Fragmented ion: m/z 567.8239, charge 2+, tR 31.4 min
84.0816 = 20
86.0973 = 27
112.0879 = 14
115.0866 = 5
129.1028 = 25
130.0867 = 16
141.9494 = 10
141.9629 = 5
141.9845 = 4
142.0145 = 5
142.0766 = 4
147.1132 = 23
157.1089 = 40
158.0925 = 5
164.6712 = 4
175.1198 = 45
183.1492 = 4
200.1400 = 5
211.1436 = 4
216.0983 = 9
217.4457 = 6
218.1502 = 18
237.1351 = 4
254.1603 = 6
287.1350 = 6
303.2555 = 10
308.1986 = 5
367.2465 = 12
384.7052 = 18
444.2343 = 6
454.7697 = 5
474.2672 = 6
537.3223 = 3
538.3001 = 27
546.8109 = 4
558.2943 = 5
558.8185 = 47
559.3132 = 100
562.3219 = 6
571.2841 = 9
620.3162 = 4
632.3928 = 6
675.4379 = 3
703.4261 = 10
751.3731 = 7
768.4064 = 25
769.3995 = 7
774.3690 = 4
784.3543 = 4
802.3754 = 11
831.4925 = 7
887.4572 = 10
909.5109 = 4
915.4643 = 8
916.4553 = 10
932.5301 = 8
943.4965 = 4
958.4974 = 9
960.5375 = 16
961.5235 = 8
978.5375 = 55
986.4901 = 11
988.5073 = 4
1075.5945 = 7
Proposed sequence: RPLPPAAQER (confident)
Chemical formula: C49H83N17O14; Monoisotopic mass: 1133.6305 Da; Precursor mass error: +2.4 ppm; Explained intensity: 59%; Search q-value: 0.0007; Species: Homo sapiens; Order not fixed by the main ion series: P4-A6
Peak identities: {"precursor-17^2+": 559.3132, "y9": 978.5375, "precursor-18^2+": 558.8185, "y1": 175.1198, "y1-18": 157.1089, "imm L/I": 86.0973, "y7": 768.4064, "y7^2+": 384.7052, "b9": 960.5375, "imm R-17": 112.0879, "b3": 367.2465, "b7": 703.4261, "y9-17": 961.5235, "a9": 932.5301, "y7-17": 751.3731, "b8": 831.4925, "b6": 632.3928, "y2-17": 287.1350, "b2": 254.1603, "internal-PLP": 308.1986, "y1-17": 158.0925, "internal-PL-28": 183.1492, "internal-PL": 211.1436, "b9-17": 943.4965, "b2-17": 237.1351, "a7": 675.4379}

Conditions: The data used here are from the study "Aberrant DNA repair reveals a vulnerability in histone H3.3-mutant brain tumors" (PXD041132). The origin of the sample is Homo sapiens. The sample: strain: U2OS; material: cells (histone gel bands from total extract). The peptides result from digestion with trypsin. How were the spectra acquired? On Q Exactive HF, using HCD.